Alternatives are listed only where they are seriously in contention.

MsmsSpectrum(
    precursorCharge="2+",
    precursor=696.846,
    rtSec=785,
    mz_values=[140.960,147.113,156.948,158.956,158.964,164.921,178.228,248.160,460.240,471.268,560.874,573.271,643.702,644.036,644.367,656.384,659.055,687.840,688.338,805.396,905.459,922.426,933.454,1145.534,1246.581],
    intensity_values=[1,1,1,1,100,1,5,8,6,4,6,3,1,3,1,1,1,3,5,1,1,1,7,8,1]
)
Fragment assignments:
m/z 147.113: y1
m/z 248.160: y2
m/z 460.240: y4
m/z 471.268: b4
m/z 573.271: b10^2
m/z 687.840: precursor-H2O^2
m/z 688.338: precursor-NH3^2
m/z 805.396: b7
m/z 905.459: a8
m/z 922.426: y8
m/z 933.454: b8
m/z 1145.534: b10
m/z 1246.581: b11
Call: RKADGYNQPDTK, 0.90
Mods: none | Chemical formula: C58H93N19O21 | Monoisotopic mass: 1391.6793 Da | Cleavages seen: 5 of 11 | Source protein: Heterogeneous nuclear ribonucleoprotein Q (Syncrip, Q7TMK9) | Residues: 565-576 | Protein's organism: Mus musculus

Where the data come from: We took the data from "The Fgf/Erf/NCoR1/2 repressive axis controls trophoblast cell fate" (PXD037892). Sample origin: Mus musculus. Recorded for this sample: strain: TSGFP trophoblast stem cell line; material: trophoblast stem cells; genotype: Tbl1x-3xFlag overexpression; treatment: PD0325901; dose: 3 µM; extract: anti-FLAG co-immunoprecipitation of nuclear extract, on-bead digest; method: Orbitrap Fusion Lumos. The proteins were cleaved with trypsin. Peptide fragmentation: HCD.